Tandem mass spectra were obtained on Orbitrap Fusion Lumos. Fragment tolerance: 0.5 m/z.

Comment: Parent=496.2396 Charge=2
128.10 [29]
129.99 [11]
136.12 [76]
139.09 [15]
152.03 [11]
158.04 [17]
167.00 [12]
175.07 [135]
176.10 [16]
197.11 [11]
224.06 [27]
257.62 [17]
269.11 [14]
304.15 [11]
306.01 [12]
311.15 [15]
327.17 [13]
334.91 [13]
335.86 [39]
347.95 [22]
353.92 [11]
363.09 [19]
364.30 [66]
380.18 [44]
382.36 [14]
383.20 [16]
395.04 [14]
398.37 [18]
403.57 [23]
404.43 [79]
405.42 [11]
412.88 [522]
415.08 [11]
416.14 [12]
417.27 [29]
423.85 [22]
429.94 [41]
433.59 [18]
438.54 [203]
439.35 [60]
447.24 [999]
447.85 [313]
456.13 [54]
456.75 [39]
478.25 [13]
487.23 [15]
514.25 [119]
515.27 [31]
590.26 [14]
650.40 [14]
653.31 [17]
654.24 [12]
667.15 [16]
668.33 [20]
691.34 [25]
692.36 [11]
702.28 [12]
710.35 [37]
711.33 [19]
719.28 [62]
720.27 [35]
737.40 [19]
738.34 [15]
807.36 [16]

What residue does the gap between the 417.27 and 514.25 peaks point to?
The gap equals 96.98 and corresponds to proline (P), which has a residue mass of 97.05.

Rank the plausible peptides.
- S(ph)PGRPLER [99%]

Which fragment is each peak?
447.24 (p-H3PO4++), 412.88 (y7++), 175.07 (y1), 514.25 (y4), 364.30 (y6++), 719.28 (b7-H3PO4), 380.18 (b4-H3PO4), 710.35 (y6-NH3), 720.27 (b7-H3PO4 M+1), 515.27 (y4 M+1), 417.27 (y3), 224.06 (b3-H3PO4), 711.33 (y6-NH3 M+1), 167.00 (b2-H3PO4)

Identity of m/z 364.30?
m/z 364.30 is identified as y6++, representing the last 6 residues (GRPLER), charge 2+.